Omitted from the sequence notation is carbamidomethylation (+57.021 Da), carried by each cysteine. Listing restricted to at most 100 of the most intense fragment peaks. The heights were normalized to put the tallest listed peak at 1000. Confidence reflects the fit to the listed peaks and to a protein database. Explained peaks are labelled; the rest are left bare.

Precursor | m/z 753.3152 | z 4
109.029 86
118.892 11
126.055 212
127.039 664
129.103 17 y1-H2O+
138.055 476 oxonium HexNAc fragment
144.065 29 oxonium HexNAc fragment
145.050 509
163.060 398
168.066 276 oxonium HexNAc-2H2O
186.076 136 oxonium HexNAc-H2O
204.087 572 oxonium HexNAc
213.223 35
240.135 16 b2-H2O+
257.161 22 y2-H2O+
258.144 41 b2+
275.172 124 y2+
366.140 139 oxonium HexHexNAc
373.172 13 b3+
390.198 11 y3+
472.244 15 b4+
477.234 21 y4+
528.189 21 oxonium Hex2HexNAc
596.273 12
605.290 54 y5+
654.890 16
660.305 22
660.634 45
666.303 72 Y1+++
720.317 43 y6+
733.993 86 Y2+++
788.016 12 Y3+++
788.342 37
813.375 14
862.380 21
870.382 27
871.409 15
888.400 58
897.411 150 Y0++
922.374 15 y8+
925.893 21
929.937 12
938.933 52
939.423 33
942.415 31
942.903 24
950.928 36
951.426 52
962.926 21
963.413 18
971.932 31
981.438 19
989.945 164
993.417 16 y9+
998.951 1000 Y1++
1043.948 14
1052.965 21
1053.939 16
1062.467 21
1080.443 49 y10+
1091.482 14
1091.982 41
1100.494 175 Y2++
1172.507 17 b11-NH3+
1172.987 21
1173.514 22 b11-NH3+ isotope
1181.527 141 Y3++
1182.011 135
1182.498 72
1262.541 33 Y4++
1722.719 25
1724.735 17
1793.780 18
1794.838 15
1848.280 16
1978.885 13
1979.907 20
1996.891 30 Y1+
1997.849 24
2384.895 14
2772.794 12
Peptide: EKDVN[Glycan:HexNAc2Hex5]KSASDDQSDQK (90%)
Mass error: +0.4 ppm | Order not shown by the fragments: E1-K2, N5-K6, S9-D10, Q15-K16

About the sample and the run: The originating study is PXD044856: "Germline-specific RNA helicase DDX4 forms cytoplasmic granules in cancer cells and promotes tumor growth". The sample was sourced from Homo sapiens. Immunoprecipitation with anti-DDX4 or control IgG; peptides separated on a 15 cm C18 nano-column with a 40 min gradient on Easy-nLC1200 coupled to Q Exactive HF, data-dependent top-10 HCD. Conditions of this sample: treatment: anti-DDX4 immunoprecipitation; extract: immunoprecipitate. Proteins were cut into peptides with trypsin. MS/MS fragmentation: HCD.